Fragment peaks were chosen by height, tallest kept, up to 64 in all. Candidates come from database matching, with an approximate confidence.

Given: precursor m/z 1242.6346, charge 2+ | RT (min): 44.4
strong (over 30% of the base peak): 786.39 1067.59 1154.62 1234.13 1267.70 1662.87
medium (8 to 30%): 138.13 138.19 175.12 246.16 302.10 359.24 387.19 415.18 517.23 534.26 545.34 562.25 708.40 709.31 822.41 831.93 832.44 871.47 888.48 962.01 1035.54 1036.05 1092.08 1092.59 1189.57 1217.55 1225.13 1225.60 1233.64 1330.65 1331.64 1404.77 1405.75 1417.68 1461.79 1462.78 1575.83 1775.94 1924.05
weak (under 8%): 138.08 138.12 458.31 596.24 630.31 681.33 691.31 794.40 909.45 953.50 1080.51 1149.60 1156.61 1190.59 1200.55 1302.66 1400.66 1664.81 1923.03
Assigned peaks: 175.12 (y1 +R) | 246.16 (y2 +A) | 359.24 (y3 +L) | 458.31 (y4 +V) | 545.34 (y5 +S) | 708.40 (y6 +Y) | 871.47 (y7 +Y) | 1067.59 (y9 +PV) | 1154.62 (y10 +S) | 1267.70 (y11 +I) | 1404.77 (y12 +H) | 1461.79 (y13 +G) | 1575.83 (y14 +N) | 1662.87 (y15 +S) | 831.93 (y15(2+)) | 1775.94 (y16 +L) | 888.48 (y16(2+)) | 1923.03 (y17 +F) | 962.01 (y17(2+)) | 1035.54 (y18(2+) +F) | 1092.08 (y19(2+) +L) | 1149.60 (y20(2+) +D) | 302.10 (b3 +GED) | 415.18 (b4 +L) | 562.25 (b5 +F) | 709.31 (b6 +F) | 822.41 (b7 +L) | 909.45 (b8 +S) | 1080.51 (b10 +NG) | 1217.55 (b11 +H) | 1330.65 (b12 +I) | 1417.68 (b13 +S) | 953.50 (y8-NH3) | 691.31 (b6-H2O) | 1200.55 (b11-NH3) | 1400.66 (b13-NH3) | 387.19 (a4) | 534.26 (a5) | 681.33 (a6) | 1189.57 (a11) | 1302.66 (a12) | 1233.64 (parent-H2O(2+)) | 1234.13 (parent-NH3(2+)) | 832.44 (y15(2+) M+1) | 1036.05 (y18(2+) M+1) | 1092.59 (y19(2+) M+1) | 1924.05 (y17 M+1)
Putative IDs: {"GEDLFFLSNGHISPVYYSVLAR": 0.99}
Mods: none; Molecular formula: C116H170N28O33; Calculated monoisotopic mass: 2483.2485 Da; Mass error: +2.5 ppm; Share of listed intensity explained: 80%; Bonds covered: 19 of 21; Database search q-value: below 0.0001; Protein's organism: Cellulophaga lytica; Residues whose order the peaks leave open: G1-E2, P14-V15

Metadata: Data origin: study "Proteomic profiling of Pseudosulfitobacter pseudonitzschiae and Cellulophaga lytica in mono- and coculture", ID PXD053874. Organisms in this study: Cellulophaga lytica and Pseudosulfitobacter pseudonitzschiae. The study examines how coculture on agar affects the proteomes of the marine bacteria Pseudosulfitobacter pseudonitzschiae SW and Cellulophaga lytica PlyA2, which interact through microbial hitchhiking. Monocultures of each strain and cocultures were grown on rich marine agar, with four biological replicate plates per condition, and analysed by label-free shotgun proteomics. Sample conditions: material: cells from agar colonies; medium: RMAR agar (1.2% agar). The proteins had been digested by trypsin. Peptides were fragmented with HCD and the spectra were recorded on Orbitrap Exploris 480.